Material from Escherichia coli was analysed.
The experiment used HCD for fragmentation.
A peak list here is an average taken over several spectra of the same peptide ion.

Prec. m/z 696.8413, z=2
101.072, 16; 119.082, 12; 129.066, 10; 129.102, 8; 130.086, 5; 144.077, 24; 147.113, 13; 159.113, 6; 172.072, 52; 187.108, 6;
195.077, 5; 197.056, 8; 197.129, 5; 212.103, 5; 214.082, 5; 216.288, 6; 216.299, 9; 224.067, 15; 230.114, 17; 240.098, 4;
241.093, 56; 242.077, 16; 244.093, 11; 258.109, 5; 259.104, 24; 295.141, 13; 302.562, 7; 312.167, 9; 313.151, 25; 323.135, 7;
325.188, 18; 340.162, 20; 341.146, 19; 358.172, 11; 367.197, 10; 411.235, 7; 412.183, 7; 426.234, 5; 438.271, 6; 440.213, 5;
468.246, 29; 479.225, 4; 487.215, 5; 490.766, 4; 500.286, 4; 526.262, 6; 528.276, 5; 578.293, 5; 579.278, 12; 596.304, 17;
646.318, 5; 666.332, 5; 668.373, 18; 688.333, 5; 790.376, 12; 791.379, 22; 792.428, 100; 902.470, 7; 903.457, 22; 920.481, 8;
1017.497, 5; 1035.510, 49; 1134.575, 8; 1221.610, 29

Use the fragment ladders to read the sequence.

The 2+ precursor at m/z 696.8413 corresponds to a neutral mass of 1391.668 Da.

y series | from C-terminus | start H2O + H+ (19.018):
y1 147.113: +128.095 = K
y3 367.197: +220.084 = maybe G + Y; order not shown
y4 468.246: +101.049 = T
y5 596.304: +128.058 = Q
y7 792.428: +196.124 = maybe P + V; order not shown
y8 920.481: +128.053 = Q
y9 1035.510: +115.029 = D
y10 1134.575: +99.065 = V
y11 1221.610: +87.035 = S
From the last y ion up to MH+: 171.07 = maybe G + N; order not shown

b series, N-terminal residue first, counted from a proton (1.007):
b? 172.072: +171.065 = maybe G + N; order not shown
b? 259.104: +87.032 = S
b? 358.172: +99.068 = V

What the steps support is (171.065 Da)SVDQ(196.124 Da)QT(220.084 Da)K; they leave the rest open.

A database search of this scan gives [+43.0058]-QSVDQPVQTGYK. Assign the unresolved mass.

Gap 171.065 -> [+43.0058]-Q (171.064)
Gap 196.124 -> PV (196.121)
Gap 220.084 -> GY (220.085)
Whole peptide: calculated 1391.668 Da, measured 1391.668.

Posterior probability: 99%
Marked peaks: 101.07 = immonium Q | 129.10 = y1-H2O | 130.09 = y1-NH3 | 144.08 = a1 | 147.11 = y1 | 159.11 = int(SV-CO) | 172.07 = b1 | 187.11 = int(SV) | 197.13 = int(PV) | 212.10 = int(QT-H2O) | 230.11 = int(QT) | 241.09 = b2-H2O | 242.08 = b2-NH3 | 244.09 = int(DQ) | 259.10 = b2 | 325.19 = int(QPV) | 340.16 = b3-H2O | 341.15 = b3-NH3 | 358.17 = b3 | 367.20 = y3 | 426.23 = int(PVQT) | 440.21 = int(VDQP) | 468.25 = y4 | 578.29 = y5-H2O | 579.28 = y5-NH3 | 596.30 = y5 | 646.32 = int(PVQTGY) | 688.33 = p-NH3^2 | 792.43 = y7 | 902.47 = y8-H2O | 903.46 = y8-NH3 | 920.48 = y8 | 1017.50 = y9-H2O | 1035.51 = y9 | 1134.58 = y10 | 1221.61 = y11